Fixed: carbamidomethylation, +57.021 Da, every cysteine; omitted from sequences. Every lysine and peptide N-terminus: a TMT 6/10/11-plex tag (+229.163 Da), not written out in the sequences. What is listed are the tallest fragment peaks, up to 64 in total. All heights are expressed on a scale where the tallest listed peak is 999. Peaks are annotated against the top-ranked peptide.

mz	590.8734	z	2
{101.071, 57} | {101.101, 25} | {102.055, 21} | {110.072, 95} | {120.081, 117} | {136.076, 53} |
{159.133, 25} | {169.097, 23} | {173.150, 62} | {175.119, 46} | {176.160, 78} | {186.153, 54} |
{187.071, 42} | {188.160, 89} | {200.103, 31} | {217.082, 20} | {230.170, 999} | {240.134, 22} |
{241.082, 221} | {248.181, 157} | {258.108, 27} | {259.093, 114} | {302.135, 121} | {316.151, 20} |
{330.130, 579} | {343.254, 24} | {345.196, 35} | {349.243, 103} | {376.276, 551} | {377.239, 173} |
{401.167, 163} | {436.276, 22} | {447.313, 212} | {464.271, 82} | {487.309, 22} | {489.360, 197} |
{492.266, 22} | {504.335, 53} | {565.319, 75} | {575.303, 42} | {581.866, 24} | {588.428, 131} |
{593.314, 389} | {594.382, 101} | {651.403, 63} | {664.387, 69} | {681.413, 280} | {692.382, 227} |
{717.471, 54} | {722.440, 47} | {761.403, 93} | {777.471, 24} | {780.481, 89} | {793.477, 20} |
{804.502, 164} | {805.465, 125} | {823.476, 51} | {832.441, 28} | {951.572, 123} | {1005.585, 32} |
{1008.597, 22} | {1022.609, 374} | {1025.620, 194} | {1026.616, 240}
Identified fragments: no assignments
Plausible peptides: none found

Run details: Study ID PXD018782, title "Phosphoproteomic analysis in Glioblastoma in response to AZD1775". This sample is of Homo sapiens origin. Digestion enzyme: trypsin. The method of fragmentation was HCD.